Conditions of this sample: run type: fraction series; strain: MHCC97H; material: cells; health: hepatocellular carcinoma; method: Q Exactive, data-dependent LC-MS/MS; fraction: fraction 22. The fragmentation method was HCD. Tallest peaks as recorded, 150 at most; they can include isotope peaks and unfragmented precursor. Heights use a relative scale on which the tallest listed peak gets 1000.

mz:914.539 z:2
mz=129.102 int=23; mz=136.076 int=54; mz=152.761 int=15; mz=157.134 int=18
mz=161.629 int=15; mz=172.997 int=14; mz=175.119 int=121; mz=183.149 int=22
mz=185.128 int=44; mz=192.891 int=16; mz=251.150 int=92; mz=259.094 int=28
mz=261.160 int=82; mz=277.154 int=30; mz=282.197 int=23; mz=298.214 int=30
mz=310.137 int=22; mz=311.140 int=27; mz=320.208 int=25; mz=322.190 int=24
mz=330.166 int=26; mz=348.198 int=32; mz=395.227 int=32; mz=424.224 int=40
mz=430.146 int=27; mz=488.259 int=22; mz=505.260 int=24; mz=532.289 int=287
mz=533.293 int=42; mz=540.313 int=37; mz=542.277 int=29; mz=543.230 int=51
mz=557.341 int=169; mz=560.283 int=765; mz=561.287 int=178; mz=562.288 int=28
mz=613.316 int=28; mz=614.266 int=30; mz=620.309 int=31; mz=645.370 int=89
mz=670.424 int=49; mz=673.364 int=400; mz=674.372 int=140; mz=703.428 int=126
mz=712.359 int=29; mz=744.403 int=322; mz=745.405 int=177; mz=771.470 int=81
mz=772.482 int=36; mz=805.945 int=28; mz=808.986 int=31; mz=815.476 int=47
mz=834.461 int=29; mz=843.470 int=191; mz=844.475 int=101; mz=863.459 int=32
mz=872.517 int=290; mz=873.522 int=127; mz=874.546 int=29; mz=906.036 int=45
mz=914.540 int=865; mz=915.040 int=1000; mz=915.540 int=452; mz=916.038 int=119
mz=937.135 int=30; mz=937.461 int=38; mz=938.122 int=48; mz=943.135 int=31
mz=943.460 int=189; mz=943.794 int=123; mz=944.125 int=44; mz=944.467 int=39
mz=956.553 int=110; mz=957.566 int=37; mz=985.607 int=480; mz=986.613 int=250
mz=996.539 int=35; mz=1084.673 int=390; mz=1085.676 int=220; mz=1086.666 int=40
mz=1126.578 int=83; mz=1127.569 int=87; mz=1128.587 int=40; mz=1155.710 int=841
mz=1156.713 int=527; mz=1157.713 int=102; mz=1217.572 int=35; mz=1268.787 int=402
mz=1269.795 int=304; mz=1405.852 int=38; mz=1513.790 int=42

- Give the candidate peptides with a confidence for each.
  (-17.03)-QTPLHLAVITTLPSVVR (confidence 0.99)

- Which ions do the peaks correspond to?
    175.119 y1
  557.341 y5
  670.424 y6
  771.470 y7
  872.517 y8
  985.607 y9
  1084.673 y10
  1155.710 y11
  1268.787 y12
  1405.852 y13
  703.428 y13++
  310.137 b3
  560.283 b5
  673.364 b6
  744.403 b7
  843.470 b8
  956.553 b9
  540.313 y5-NH3
  542.277 b5-H2O
  532.289 a5
  645.370 a6
  815.476 a8
  914.540 precursor++
  157.134 internal-LA-CO
  185.128 internal-LA
  251.150 internal-LH
  533.293 a5 isotope
  561.287 b5 isotope
  562.288 b5 2nd isotope
  674.372 b6 isotope
  745.405 b7 isotope
  844.475 b8 isotope
  873.522 y8 isotope
  915.040 precursor++ isotope
  915.540 precursor++ 2nd isotope
  916.038 precursor++ 3rd isotope
  986.613 y9 isotope
  1085.676 y10 isotope
  1156.713 y11 isotope
  1157.713 y11 2nd isotope
  1269.795 y12 isotope

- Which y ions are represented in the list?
  y1, y5, y6, y7, y8, y9, y10, y11, y12 and y13.